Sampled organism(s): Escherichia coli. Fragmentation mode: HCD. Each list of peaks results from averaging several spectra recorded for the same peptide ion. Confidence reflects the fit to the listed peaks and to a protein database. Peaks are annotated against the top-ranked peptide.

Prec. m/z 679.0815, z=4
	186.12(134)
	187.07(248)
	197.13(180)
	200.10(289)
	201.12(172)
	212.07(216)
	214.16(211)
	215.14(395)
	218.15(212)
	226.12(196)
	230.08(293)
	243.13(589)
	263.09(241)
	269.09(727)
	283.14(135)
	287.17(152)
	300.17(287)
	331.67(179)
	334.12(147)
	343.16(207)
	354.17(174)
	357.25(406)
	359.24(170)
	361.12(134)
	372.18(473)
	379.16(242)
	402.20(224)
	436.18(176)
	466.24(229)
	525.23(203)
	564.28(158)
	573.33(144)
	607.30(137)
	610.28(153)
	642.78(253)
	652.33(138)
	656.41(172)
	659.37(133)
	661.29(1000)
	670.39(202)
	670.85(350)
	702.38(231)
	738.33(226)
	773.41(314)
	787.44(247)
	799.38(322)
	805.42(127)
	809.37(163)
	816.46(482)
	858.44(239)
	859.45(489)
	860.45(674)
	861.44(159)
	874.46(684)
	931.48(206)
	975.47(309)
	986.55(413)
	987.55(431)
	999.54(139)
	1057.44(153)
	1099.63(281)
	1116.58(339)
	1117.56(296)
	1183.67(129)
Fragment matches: 987.55: y_9 13C, 986.55: y_9, 357.25: y_3, 200.10: b_2, 1099.63: y_10, 787.44: y_7, 738.33: b_7, 656.41: y_6, 809.37: b_8
Shortlist:
1. AQAAHQMATC(cam)AMN(deam)NILAQMNGKPLK (toss-up)
2. AQAAHQMATC(cam)AMNN(deam)ILAQMNGKPLK (toss-up)
Protein match: Type II NADH:quinone oxidoreductase (ndh, P00393); Position in protein: 331-355; Taxon: Escherichia coli